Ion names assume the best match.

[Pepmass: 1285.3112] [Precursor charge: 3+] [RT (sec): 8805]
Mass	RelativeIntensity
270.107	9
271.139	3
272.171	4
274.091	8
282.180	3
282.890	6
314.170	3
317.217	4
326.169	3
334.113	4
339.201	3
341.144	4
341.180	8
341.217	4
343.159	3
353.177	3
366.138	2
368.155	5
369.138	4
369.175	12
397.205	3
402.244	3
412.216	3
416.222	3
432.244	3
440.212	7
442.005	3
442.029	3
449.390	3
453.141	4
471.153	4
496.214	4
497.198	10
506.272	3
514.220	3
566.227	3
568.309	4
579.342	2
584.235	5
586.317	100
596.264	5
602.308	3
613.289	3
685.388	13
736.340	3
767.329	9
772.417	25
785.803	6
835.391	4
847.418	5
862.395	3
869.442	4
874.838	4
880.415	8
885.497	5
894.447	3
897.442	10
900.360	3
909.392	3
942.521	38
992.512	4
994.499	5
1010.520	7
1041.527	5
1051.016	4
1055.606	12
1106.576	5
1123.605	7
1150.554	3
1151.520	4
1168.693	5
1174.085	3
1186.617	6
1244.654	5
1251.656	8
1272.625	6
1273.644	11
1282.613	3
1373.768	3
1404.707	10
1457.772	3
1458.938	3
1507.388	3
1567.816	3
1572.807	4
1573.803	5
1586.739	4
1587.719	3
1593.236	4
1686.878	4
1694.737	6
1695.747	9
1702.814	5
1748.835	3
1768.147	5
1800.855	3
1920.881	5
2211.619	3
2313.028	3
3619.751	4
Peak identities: internal PGD (270.107) | internal VNG (271.139) | y3 (317.217) | internal SVPG (341.180) | internal EVN (343.159) | b3-NH3 (368.155) | internal VPGD (369.175) | y4 (432.244) | internal PGDVA (440.212) | b4-H2O (496.214) | b4-NH3 (497.198) | b4 (514.220) | y6-H2O (568.309) | y6 (586.317) | b5-NH3 (596.264) | b5 (613.289) | y7 (685.388) | b7-NH3 (767.329) | y8 (772.417) | a8 (869.442) | b8-NH3 (880.415) | y9 (885.497) | b8 (897.442) | y10 (942.521) | b9-H2O (992.512) | b9 (1010.520) | y11 (1055.606) | b10-NH3 (1106.576) | b10 (1123.605) | y12 (1168.693) | b11 (1251.656) | y15 (1457.772) | y16 (1572.807) | y16 M+1 (1573.803) | b34-NH3 (3619.751)
Ranked matches:
1. QQQEVNGILLQSLDDQETELDDSSLIGLSVPGDVAK, fairly high, 90%
Molecular formula: C163H269N43O64
Monoisotopic mass: 3852.9117 Da
Precursor mass error: +0.0 ppm
Share of listed intensity explained: 58%
Bonds covered: 17 of 35
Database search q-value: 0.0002
Protein: Cullin 7 (CUL7, A0A671YEL9)
Residues: 630-665
Organism: Sparus aurata
Observed mass: 3852.912 Da

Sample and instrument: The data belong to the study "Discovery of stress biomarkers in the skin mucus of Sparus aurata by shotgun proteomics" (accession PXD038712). Sample from Sparus aurata. The enzyme used for digestion was trypsin. Mass spectrometer: Q Exactive.